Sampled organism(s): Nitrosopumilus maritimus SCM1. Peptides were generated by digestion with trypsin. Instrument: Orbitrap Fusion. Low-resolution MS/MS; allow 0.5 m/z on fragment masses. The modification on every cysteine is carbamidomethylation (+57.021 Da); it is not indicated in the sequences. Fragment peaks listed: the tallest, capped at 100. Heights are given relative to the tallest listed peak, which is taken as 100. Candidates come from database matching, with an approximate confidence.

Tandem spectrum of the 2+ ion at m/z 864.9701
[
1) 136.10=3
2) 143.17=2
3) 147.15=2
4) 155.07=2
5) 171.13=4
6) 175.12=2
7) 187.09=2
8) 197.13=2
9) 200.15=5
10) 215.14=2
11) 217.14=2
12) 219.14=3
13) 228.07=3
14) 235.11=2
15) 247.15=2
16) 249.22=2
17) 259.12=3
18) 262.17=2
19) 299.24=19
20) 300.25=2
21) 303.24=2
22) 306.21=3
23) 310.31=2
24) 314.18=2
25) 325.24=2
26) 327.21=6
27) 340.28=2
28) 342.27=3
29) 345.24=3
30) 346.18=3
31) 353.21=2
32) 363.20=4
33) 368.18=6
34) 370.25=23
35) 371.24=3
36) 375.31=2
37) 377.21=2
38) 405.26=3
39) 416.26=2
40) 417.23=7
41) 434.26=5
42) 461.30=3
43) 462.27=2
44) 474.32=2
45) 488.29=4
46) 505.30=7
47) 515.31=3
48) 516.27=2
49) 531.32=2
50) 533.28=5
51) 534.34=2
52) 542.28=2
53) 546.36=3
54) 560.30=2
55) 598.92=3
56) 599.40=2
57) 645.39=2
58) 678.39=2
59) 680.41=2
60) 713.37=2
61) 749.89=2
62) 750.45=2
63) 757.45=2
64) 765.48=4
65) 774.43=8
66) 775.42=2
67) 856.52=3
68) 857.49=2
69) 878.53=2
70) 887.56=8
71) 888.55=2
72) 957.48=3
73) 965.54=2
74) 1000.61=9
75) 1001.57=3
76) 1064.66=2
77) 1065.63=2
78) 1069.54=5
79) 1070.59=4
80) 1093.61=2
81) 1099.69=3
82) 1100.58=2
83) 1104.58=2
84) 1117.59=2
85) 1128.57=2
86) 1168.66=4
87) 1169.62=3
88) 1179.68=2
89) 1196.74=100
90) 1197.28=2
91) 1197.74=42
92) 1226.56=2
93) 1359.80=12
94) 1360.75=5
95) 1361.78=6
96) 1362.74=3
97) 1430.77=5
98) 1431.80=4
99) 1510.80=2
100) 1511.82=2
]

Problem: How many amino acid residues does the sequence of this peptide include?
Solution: Its length is 15 residues.

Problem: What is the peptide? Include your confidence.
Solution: AVQAYPVLIEVNEQR (98%)

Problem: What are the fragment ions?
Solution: 136.10: Imm-Y; 143.17: a_2; 171.13: b_2; 175.12: y_1; 299.24: b_3; 303.24: y_2; 342.27: a_4; 370.25: b_4; 371.24: b_4 M+1; 505.30: a_5; 515.31: b_5-H2O; 533.28: b_5; 534.34: b_5 M+1; 546.36: y_4; 598.92: y_10^2; 645.39: y_5; 774.43: y_6; 775.42: y_6 M+1; 887.56: y_7; 888.55: y_7 M+1; 1000.61: y_8; 1001.57: y_8 M+1; 1099.69: y_9; 1100.58: y_9 M+1; 1179.68: y_10-NH3; 1196.74: y_10; 1359.80: y_11; 1360.75: y_11 M+1; 1430.77: y_12; 1431.80: y_12 M+1

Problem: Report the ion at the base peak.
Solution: Identity of m/z 1196.74: y_10 - the last 10 residues (PVLIEVNEQR), charge 1+.

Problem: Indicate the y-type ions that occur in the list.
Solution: y1, y2, y4, y5, y6, y7, y8, y9, y10, y11 and y12.

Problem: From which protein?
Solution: Methionine aminopeptidase (map, A9A368), residues 262 to 276.